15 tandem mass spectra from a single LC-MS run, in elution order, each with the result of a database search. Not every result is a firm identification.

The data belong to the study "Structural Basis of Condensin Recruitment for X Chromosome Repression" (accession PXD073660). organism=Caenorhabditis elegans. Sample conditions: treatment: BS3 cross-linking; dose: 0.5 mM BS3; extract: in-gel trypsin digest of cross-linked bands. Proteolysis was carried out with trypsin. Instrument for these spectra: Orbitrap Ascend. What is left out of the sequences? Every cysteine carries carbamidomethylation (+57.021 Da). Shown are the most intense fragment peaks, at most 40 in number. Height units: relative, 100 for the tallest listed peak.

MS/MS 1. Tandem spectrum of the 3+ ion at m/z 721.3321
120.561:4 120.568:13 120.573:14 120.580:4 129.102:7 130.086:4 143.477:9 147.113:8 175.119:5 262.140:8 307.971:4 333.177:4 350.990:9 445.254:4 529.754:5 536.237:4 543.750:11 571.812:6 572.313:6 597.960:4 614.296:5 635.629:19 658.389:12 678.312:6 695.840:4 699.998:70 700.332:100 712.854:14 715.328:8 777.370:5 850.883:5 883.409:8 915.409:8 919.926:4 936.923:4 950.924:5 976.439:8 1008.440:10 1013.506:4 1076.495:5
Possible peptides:
1. AADDRNETGRPATPTM(+15.99)EADK, probable, 90%
Source protein: Condensin complex subunit dpy-26 (dpy-26, G5EGE9) | Precursor neutral mass: 2160.974 Da | Residues whose order the peaks leave open: A1-D3, D4-E7, T8-R10, P11-T15
Peaks accounted for: y1-H2O at 129.102 | y1-NH3 at 130.086 | y1 at 147.113 | y2 at 262.140 | y3 at 333.177 | b10++ at 543.750 | y17+++ at 635.629 | y13++ at 695.840 | precursor-CH4SO+++ at 699.998 | precursor-CH4SO+++ isotope at 700.332 | precursor-H2O+++ at 715.328 | b15++ at 777.370 | b16++ at 850.883 | b17++ at 915.409 | b18++ at 950.924 | b19++ at 1008.440 | y10 at 1076.495

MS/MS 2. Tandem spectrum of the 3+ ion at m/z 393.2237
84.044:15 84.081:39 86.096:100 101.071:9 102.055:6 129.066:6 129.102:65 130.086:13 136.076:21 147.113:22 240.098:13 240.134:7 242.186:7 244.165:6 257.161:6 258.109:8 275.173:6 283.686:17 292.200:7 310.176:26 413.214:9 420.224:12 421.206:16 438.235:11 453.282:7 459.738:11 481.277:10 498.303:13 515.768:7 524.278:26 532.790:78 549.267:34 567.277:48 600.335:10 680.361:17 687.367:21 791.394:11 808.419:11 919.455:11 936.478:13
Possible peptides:
1. IKQQIEQYK, secure, 99%
Source protein: Chromosome condensation protein dpy-27 (dpy-27, P48996) | Precursor neutral mass: 1176.649 Da | Residues whose order the peaks leave open: none
Peaks accounted for: imm(E-H2O) at 84.044 | imm(K-NH3) at 84.081 | imm(L/I) at 86.096 | imm(Q) at 101.071 | imm(E) at 102.055 | y1-H2O at 129.102 | y1-NH3 at 130.086 | imm(Y) at 136.076 | y1 at 147.113 | int(EQ-H2O) at 240.098 | b2 at 242.186 | int(KQ) at 257.161 | int(EQ) at 258.109 | y2 at 310.176 | y3-H2O at 420.224 | y3-NH3 at 421.206 | y3 at 438.235 | y7-H2O++ at 459.738 | b4-NH3 at 481.277 | b4 at 498.303 | y8-NH3++ at 524.278 | y8++ at 532.790 | y4-H2O at 549.267 | y4 at 567.277 | y5 at 680.361 | y6-NH3 at 791.394 | y6 at 808.419 | y7-NH3 at 919.455 | y7 at 936.478

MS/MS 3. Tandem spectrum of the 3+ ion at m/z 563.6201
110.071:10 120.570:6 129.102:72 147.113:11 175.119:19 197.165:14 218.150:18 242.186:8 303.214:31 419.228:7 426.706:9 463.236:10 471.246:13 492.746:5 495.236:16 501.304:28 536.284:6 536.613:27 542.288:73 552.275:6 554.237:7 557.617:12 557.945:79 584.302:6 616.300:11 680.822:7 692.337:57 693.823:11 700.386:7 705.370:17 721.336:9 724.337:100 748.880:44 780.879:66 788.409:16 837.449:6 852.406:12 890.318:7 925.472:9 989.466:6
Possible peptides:
1. KLSELEHM(+15.99)CLEKR, secure, 99%
Source protein: Chromosome condensation protein dpy-27 (dpy-27, P48996) | Precursor neutral mass: 1687.838 Da | Residues whose order the peaks leave open: L5-E6, C9-E11
Peaks accounted for: imm(H) at 110.071 | y1 at 175.119 | b2 at 242.186 | y2 at 303.214 | b7++ at 419.228 | y6++ at 426.706 | y7-CH4SO++ at 463.236 | b8++ at 492.746 | y7++ at 495.236 | precursor-CH4SO+++ at 542.288 | precursor-H2O+++ at 557.617 | precursor-NH3+++ at 557.945 | y9-CH4SO++ at 584.302 | y9++ at 616.300 | y10++ at 680.822 | y11-CH4SO++ at 692.337 | b11++ at 693.823 | b6 at 700.386 | y5 at 705.370 | y11++ at 724.337 | y12-CH4SO++ at 748.880 | y12++ at 780.879 | y6-CH4SO at 788.409 | b7 at 837.449 | y6 at 852.406 | y7-CH4SO at 925.472 | y7 at 989.466

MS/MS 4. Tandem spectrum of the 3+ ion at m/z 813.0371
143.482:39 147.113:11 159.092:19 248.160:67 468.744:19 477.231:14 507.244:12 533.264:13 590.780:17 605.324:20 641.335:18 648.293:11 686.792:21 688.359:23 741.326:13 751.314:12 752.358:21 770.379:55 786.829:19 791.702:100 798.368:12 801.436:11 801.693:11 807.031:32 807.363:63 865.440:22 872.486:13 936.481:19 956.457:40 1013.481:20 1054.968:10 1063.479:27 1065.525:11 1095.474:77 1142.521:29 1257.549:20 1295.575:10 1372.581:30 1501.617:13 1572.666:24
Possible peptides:
1. NGIRAEEWGEDDEAIM(+15.99)KNDTK, secure, 98%
Source protein: Condensin complex subunit dpy-26 (dpy-26, G5EGE9) | Precursor neutral mass: 2436.089 Da | Residues whose order the peaks leave open: N1-E6, N18-D19
Peaks accounted for: y1 at 147.113 | imm(W) at 159.092 | y2 at 248.160 | y8++ at 468.744 | y4 at 477.231 | b9++ at 507.244 | y9++ at 533.264 | y10++ at 590.780 | y5 at 605.324 | b6 at 641.335 | y11++ at 648.293 | b12++ at 686.792 | y6-CH4SO at 688.359 | y13++ at 741.326 | b13++ at 751.314 | y6 at 752.358 | b7 at 770.379 | b14++ at 786.829 | precursor-CH4SO+++ at 791.702 | precursor-H2O+++ at 807.031 | precursor-NH3+++ at 807.363 | y7 at 865.440 | y8-CH4SO at 872.486 | y8 at 936.481 | b8 at 956.457 | b9 at 1013.481 | y9 at 1065.525 | b19++ at 1095.474 | b10 at 1142.521 | b11 at 1257.549 | y11 at 1295.575 | b12 at 1372.581 | b13 at 1501.617 | b14 at 1572.666

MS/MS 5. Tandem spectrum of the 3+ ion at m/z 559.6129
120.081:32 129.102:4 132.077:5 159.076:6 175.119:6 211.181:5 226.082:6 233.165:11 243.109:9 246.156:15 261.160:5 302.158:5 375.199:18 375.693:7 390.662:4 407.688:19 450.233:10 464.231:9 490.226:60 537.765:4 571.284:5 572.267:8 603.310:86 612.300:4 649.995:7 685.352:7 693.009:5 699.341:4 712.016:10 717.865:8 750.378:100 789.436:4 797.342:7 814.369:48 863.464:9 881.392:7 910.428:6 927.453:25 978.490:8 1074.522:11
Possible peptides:
1. NQKAEQDLFIDEAR, secure, 99%
Source protein: Condensin complex subunit dpy-26 (dpy-26, G5EGE9) | Precursor neutral mass: 1675.817 Da | Residues whose order the peaks leave open: N1-Q2, K3-E5
Peaks accounted for: imm(F) at 120.081 | y1 at 175.119 | b2-NH3 at 226.082 | int(LF-CO) at 233.165 | b2 at 243.109 | y2 at 246.156 | int(LF) at 261.160 | y5++ at 302.158 | y3 at 375.199 | y6++ at 375.693 | b7++ at 407.688 | b8++ at 464.231 | y4 at 490.226 | b9++ at 537.765 | b5 at 571.284 | y5 at 603.310 | b6 at 699.341 | y12++ at 717.865 | y6 at 750.378 | b7-NH3 at 797.342 | b7 at 814.369 | y7 at 863.464 | b8-NH3 at 910.428 | b8 at 927.453 | y8 at 978.490 | b9 at 1074.522

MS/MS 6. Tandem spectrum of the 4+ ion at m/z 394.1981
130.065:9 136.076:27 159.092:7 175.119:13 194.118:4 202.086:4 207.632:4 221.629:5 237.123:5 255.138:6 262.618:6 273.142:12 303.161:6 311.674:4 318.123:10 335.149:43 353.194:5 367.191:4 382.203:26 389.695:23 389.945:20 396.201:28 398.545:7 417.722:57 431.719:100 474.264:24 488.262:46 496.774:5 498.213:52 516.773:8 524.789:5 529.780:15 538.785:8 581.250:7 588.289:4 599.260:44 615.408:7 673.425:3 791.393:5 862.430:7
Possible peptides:
1. RREYWALTYCR, secure, 99%
Source protein: Condensin complex subunit 1 (dpy-28, Q9U2M1) | Precursor neutral mass: 1572.763 Da | Residues whose order the peaks leave open: R1-E3
Peaks accounted for: imm(Y) at 136.076 | imm(W) at 159.092 | y1 at 175.119 | b3++ at 221.629 | b4++ at 303.161 | y2-NH3 at 318.123 | y2 at 335.149 | precursor-H2O++++ at 389.695 | precursor-NH3++++ at 389.945 | b5++ at 396.201 | b6++ at 431.719 | b7++ at 488.262 | y3 at 498.213 | b8-H2O++ at 529.780 | b8++ at 538.785 | y4-H2O at 581.250 | b4-NH3 at 588.289 | y4 at 599.260 | b5 at 791.393 | b6 at 862.430

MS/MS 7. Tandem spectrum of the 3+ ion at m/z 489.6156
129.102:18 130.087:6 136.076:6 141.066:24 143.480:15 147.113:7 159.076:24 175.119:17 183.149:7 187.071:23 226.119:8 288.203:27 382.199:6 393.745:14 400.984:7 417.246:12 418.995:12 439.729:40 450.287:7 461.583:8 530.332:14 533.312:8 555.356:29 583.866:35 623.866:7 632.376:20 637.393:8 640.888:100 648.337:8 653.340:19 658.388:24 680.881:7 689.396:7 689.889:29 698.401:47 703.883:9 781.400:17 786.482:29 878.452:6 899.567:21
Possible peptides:
1. ADNGPIIKQLEIR, secure, 99%
Source protein: Chromosome condensation protein dpy-27 (dpy-27, P48996) | Precursor neutral mass: 1465.825 Da | Residues whose order the peaks leave open: P5-I6
Peaks accounted for: a2 at 159.076 | y1 at 175.119 | b2 at 187.071 | y2 at 288.203 | y6++ at 393.745 | y3 at 417.246 | y7++ at 450.287 | y4 at 530.332 | y9++ at 555.356 | y10++ at 583.866 | y11-NH3++ at 632.376 | y11++ at 640.888 | y5 at 658.388 | y12-H2O++ at 689.396 | y12-NH3++ at 689.889 | y12++ at 698.401 | y6 at 786.482 | y7 at 899.567

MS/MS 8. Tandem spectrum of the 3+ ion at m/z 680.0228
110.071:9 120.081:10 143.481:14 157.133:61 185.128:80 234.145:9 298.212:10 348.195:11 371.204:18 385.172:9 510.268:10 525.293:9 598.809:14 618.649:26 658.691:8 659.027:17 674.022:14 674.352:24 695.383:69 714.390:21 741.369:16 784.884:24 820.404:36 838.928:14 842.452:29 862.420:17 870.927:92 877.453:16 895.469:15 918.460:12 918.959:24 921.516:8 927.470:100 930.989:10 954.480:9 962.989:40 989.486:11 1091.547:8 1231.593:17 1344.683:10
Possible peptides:
1. LALTASHINQM(+15.99)FPNIHSK, secure, 99%
Source protein: Condensin complex subunit dpy-26 (dpy-26, G5EGE9) | Precursor neutral mass: 2037.047 Da | Residues whose order the peaks leave open: P13-I15, S17-K18
Peaks accounted for: imm(H) at 110.071 | imm(F) at 120.081 | a2 at 157.133 | b2 at 185.128 | y2 at 234.145 | b3 at 298.212 | y6++ at 348.195 | y3 at 371.204 | b10++ at 525.293 | b11++ at 598.809 | y16+++ at 618.649 | precursor-CH4SO+++ at 658.691 | precursor-CH4SO+++ isotope at 659.027 | precursor-H2O+++ at 674.022 | precursor-NH3+++ at 674.352 | y6 at 695.383 | y12++ at 741.369 | y13++ at 784.884 | y14++ at 820.404 | y15-CH4SO++ at 838.928 | y7 at 842.452 | y15-NH3++ at 862.420 | y15++ at 870.927 | y16-CH4SO++ at 895.469 | y16-H2O++ at 918.460 | y16-NH3++ at 918.959 | b9 at 921.516 | y16++ at 927.470 | y17-CH4SO++ at 930.989 | y17-NH3++ at 954.480 | y17++ at 962.989 | y8 at 989.486 | y10 at 1231.593 | y11 at 1344.683

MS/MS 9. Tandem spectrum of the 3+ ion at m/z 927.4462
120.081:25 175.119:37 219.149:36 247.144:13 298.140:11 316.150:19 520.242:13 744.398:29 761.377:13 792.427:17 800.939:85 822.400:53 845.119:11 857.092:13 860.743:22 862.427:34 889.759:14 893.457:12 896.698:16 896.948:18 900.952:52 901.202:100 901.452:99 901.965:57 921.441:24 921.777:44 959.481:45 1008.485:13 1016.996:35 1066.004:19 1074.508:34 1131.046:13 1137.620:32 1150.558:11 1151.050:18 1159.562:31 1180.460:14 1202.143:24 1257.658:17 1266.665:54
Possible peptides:
1. LSDFGLDDDSDLPEFNRFPPATRR, probable, 90%
Source protein: Chromosome condensation protein dpy-27 (dpy-27, P48996) | Precursor neutral mass: 2779.317 Da | Residues whose order the peaks leave open: S10-D11, P13-R23
Peaks accounted for: imm(F) at 120.081 | y1 at 175.119 | b3-H2O at 298.140 | b3 at 316.150 | b5 at 520.242 | y12++ at 744.398 | y13-NH3++ at 792.427 | y13++ at 800.939 | y21+++ at 822.400 | y22+++ at 860.743 | y23+++ at 889.759 | y15-NH3++ at 893.457 | y15++ at 901.965 | precursor-H2O+++ at 921.441 | precursor-NH3+++ at 921.777 | y16++ at 959.481 | y17-NH3++ at 1008.485 | y17++ at 1016.996 | y18-NH3++ at 1066.004 | y18++ at 1074.508 | y19++ at 1131.046 | y20-H2O++ at 1150.558 | y20-NH3++ at 1151.050 | y20++ at 1159.562 | b11 at 1180.460

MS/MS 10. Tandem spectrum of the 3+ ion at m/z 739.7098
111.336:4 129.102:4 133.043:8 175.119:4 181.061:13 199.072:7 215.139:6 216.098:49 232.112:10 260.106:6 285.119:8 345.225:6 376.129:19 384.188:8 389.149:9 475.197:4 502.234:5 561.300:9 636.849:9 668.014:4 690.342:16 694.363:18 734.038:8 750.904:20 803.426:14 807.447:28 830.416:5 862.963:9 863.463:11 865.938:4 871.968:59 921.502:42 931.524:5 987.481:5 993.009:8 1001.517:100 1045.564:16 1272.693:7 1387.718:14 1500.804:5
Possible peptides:
1. SQCVELIDNINKIESEGLR, secure, 99%
Source protein: Condensin complex subunit 1 (dpy-28, Q9U2M1) | Precursor neutral mass: 2216.108 Da | Residues whose order the peaks leave open: S1-Q2, N9-I10, S15-E16, G17-L18
Peaks accounted for: imm(C(cam)) at 133.043 | y1 at 175.119 | b2-NH3 at 199.072 | b2 at 216.098 | int(CV-CO) at 232.112 | int(CV) at 260.106 | y3 at 345.225 | b3 at 376.129 | int(CVE) at 389.149 | b4 at 475.197 | int(CVEL) at 502.234 | y5 at 561.300 | y11++ at 636.849 | y17+++ at 668.014 | y6 at 690.342 | y12++ at 694.363 | precursor-NH3+++ at 734.038 | y13++ at 750.904 | y7 at 803.426 | y14++ at 807.447 | b7 at 830.416 | y15-H2O++ at 862.963 | y15-NH3++ at 863.463 | y15++ at 871.968 | y16++ at 921.502 | y8 at 931.524 | y17-NH3++ at 993.009 | y17++ at 1001.517 | y9 at 1045.564 | y11 at 1272.693 | y12 at 1387.718 | y13 at 1500.804

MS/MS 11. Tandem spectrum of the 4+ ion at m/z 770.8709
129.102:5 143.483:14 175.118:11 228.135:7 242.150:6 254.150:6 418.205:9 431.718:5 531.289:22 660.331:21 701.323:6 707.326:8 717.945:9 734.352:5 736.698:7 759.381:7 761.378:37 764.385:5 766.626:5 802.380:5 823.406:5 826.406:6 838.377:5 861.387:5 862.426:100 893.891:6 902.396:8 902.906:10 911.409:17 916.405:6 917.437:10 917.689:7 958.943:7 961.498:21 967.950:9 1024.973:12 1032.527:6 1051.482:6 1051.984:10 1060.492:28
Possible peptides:
1. GTLQTM(+15.99)MAENIRDNTELNAVTTELQDR, uncertain, 45%
2. GTLQTMM(+15.99)AENIRDNTELNAVTTELQDR, uncertain, 45%
The site of the modification is ambiguous.
Source protein: Chromosome condensation protein dpy-27 (dpy-27, P48996) | Precursor neutral mass: 3079.454 Da
Peaks accounted for (top candidate): y1 at 175.118 | int(NI) at 228.135 | int(LQ) at 242.150 | b3-H2O at 254.150 | y3 at 418.205 | y7++ at 431.718 | y4 at 531.289 | y5 at 660.331 | y6 at 761.378 | b15-NH3++ at 838.377 | y7 at 862.426 | b16-H2O++ at 902.396 | b16-H2O++ isotope at 902.906 | b16++ at 911.409 | b17-H2O++ at 958.943 | y8 at 961.498 | b17++ at 967.950 | b18++ at 1024.973 | y9 at 1032.527 | b19-H2O++ at 1051.482 | b19-NH3++ at 1051.984 | b19++ at 1060.492

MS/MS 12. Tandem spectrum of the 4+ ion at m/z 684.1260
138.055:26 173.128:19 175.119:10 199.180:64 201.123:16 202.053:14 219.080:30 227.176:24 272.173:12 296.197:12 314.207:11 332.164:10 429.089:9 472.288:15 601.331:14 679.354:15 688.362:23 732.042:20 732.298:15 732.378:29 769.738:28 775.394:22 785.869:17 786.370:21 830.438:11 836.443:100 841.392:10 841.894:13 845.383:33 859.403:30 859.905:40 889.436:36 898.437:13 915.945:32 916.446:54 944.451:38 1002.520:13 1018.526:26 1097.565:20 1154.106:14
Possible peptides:
1. IISILGTPTKLENEQDAYSRPLFK, uncertain, 60%
Precursor neutral mass: 2732.475 Da
Peaks accounted for: a2 at 199.180 | b2 at 227.176 | b3-H2O at 296.197 | b3 at 314.207 | y17+++ at 679.354 | y19+++ at 732.042 | y19+++ isotope at 732.378 | y20+++ at 769.738 | y22+++ at 836.443 | y17++ at 1018.526 | y19++ at 1097.565 | y20++ at 1154.106

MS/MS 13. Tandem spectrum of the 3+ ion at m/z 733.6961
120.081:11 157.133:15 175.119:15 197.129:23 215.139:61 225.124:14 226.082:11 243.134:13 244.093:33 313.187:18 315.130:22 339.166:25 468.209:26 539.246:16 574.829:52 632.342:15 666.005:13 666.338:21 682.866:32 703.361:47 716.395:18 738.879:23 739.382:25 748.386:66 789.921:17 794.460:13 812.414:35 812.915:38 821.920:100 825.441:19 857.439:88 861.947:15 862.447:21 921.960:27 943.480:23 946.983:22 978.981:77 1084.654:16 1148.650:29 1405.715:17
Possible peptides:
1. EINEAFMTDPEKFM(+15.99)LLVR, secure, 99%
Source protein: Zinc finger protein sdc-3 (sdc-3, P34706) | Precursor neutral mass: 2198.066 Da | Residues whose order the peaks leave open: E1-I2, P10-K12, F13-V17
Peaks accounted for: imm(F) at 120.081 | y1 at 175.119 | a2 at 215.139 | b2-H2O at 225.124 | int(NE-H2O) at 226.082 | b2 at 243.134 | int(NE) at 244.093 | int(NEA) at 315.130 | b3-H2O at 339.166 | b4-H2O at 468.209 | b5-H2O at 539.246 | y9++ at 574.829 | y10++ at 632.342 | y11++ at 682.866 | y12-H2O++ at 739.382 | y12++ at 748.386 | y13-CH4SO++ at 789.921 | y6 at 794.460 | y13-H2O++ at 812.915 | y13++ at 821.920 | y14-CH4SO++ at 825.441 | y14++ at 857.439 | y15++ at 921.960 | y16-CH4SO++ at 946.983 | y16++ at 978.981 | y9-CH4SO at 1084.654 | y9 at 1148.650

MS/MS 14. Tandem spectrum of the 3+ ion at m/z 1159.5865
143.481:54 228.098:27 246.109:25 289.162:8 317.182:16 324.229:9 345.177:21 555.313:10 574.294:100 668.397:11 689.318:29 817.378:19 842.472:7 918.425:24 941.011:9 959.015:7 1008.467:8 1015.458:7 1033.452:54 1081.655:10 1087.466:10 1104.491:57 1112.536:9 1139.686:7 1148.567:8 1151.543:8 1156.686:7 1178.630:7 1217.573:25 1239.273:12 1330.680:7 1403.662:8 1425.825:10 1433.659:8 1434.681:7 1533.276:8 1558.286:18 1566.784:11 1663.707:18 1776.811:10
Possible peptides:
1. MKSSAVPIITKSTVGSILDDSELADTQDPSTNR, probable, 90%
Source protein: Condensin complex subunit capg-1 (capg-1, G5EFJ4) | Precursor neutral mass: 3475.738 Da | Residues whose order the peaks leave open: M1-K11, S12-L18, S21-E22, P29-T31, N32-R33
Peaks accounted for: int(SSA-H2O) at 228.098 | int(SSA) at 246.109 | y2 at 289.162 | int(TKS) at 317.182 | int(PII) at 324.229 | int(SSAV) at 345.177 | y5 at 574.294 | y6 at 689.318 | y7 at 817.378 | b17-NH3++ at 842.472 | y8 at 918.425 | y19-H2O++ at 1008.467 | y9 at 1033.452 | y10-NH3 at 1087.466 | y10 at 1104.491 | b11 at 1156.686 | b23-NH3++ at 1178.630 | y11 at 1217.573 | b26++ at 1330.680 | b14-H2O at 1425.825 | y13 at 1433.659 | y15 at 1663.707

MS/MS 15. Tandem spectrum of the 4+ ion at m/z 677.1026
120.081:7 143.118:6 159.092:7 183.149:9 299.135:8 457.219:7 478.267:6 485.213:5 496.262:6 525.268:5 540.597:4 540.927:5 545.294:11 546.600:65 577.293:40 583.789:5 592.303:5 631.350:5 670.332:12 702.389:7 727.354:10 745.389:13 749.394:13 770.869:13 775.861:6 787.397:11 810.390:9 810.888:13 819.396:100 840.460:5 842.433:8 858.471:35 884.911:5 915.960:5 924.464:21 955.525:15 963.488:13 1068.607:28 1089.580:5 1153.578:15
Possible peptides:
1. GLGFLQEIPIPSNWPVDAM(+15.99)KHSPR, probable, 90%
Source protein: Condensin complex subunit capg-1 (capg-1, G5EFJ4) | Precursor neutral mass: 2704.381 Da | Residues whose order the peaks leave open: G1-E7, P15-D17, A18-K20, H21-R24
Peaks accounted for: imm(F) at 120.081 | a2 at 143.118 | imm(W) at 159.092 | int(PSN) at 299.135 | int(PSNW) at 485.213 | y4 at 496.262 | y10-CH4SO++ at 545.294 | y14+++ at 546.600 | y10++ at 577.293 | y11++ at 670.332 | y12++ at 727.354 | b7 at 745.389 | y13++ at 770.869 | y14-CH4SO++ at 787.397 | y14-H2O++ at 810.390 | y14-NH3++ at 810.888 | y14++ at 819.396 | b8-H2O at 840.460 | y7 at 842.433 | b8 at 858.471 | y16-NH3++ at 915.960 | y16++ at 924.464 | b9 at 955.525 | b10 at 1068.607 | y10-CH4SO at 1089.580 | y10 at 1153.578